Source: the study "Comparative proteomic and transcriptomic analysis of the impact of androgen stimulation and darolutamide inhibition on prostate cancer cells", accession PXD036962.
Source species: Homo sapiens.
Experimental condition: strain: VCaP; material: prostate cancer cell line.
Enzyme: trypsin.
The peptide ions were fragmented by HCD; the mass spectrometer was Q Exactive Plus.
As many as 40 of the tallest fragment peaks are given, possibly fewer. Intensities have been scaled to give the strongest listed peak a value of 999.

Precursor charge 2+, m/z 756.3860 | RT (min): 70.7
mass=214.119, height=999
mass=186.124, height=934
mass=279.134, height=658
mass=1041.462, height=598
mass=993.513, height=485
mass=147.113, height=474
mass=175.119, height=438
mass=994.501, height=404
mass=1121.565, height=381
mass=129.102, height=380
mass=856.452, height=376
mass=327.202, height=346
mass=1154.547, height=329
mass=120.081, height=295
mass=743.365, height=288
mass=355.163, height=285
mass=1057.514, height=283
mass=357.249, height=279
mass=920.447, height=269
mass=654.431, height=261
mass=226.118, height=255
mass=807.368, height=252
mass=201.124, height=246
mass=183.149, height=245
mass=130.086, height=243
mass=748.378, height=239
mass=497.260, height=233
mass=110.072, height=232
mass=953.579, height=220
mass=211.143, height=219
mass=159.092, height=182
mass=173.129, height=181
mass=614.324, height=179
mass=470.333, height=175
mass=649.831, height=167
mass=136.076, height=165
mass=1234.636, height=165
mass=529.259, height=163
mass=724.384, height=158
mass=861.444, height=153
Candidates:
#1 NVIQHLEM[Oxidation]ELNR (prob. 0.99)
Modifications: oxidation on M8 | Chemical formula: C63H106N20O21S | Intensity explained: 48% | Bond coverage: 6 of 11 | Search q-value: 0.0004 | Taxon: Homo sapiens | Measured neutral mass: 1510.757 Da | Residues the ladder does not order: N1-V2, E7-N11
Assignments:
214.119	b2
186.124	a2
993.513	y8-CH4SO
175.119	y1
1121.565	y9-CH4SO
856.452	y7-CH4SO
327.202	b3
743.365	y6-CH4SO
1057.514	y8
920.447	y7
807.368	y6
497.260	y8-CH4SO^2
110.072	Imm-H
614.324	y5-CH4SO
649.831	y10^2
529.259	y8^2
724.384	precursor-CH4SO^2